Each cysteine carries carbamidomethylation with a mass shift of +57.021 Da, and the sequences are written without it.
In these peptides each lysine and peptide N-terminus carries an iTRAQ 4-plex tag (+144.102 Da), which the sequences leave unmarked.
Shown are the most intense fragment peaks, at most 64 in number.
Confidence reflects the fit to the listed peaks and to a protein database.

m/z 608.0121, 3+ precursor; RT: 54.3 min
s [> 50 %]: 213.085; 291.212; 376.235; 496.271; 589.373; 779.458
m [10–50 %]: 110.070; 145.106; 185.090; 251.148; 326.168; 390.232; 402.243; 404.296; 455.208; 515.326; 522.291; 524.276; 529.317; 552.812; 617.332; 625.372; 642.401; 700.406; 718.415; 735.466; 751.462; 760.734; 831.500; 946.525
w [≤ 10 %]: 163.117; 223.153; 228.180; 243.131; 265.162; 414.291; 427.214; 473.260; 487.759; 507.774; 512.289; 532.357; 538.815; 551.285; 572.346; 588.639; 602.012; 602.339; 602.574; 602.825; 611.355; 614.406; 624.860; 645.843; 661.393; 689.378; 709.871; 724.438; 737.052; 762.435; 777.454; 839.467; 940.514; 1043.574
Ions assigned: 110.070 H immonium, 145.106 whole tag, 185.090 int. PD-CO, 213.085 int. PD, 223.153 int. LH-CO, 243.131 int. LE, 251.148 int. LH, 265.162 b3 2+, 291.212 y1, 326.168 int. PDL, 390.232 b5 2+, 404.296 y2, 414.291 b2, 455.208 int. PDLE, 487.759 b7-NH3 2+, 496.271 b7 2+, 512.289 b3-NH3, 515.326 y3-NH3, 522.291 y8 2+, 529.317 b3, 532.357 y3, 552.812 b8 2+, 572.346 y4-NH3, 589.373 y4, 602.012 precursor-H2O 3+, 602.339 precursor-NH3 3+, 614.406 a4, 617.332 b9 2+, 625.372 b4-NH3, 642.401 b4, 645.843 b10 2+, 700.406 y5-H2O, 709.871 b11 2+, 718.415 y5, 751.462 a5, 762.435 b5-NH3, 779.458 b5, 831.500 y6, 946.525 y7, 1043.574 y8
Likeliest peptide: LRDLHPDLEGQLK [99%]
Mods: only the fixed ones | Formula: C75[13C]6H136N22[15N]2O23 | Theoretical neutral mass: 1821.0352 Da | Mass error: -11.4 ppm | Intensity explained: 81% | Neutral mass: 1821.014 Da | Order taken from the database: L1-R2

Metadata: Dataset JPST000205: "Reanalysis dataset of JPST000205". The specimen is from Homo sapiens. iTRAQ 4-plex labelled peptides from HCT116 clones, SCX fractionation, reversed-phase LC-MS/MS on LTQ Orbitrap Velos with HCD (and CID) fragmentation. Digestion enzyme: trypsin. Measurements were performed with LTQ Orbitrap Velos as the instrument.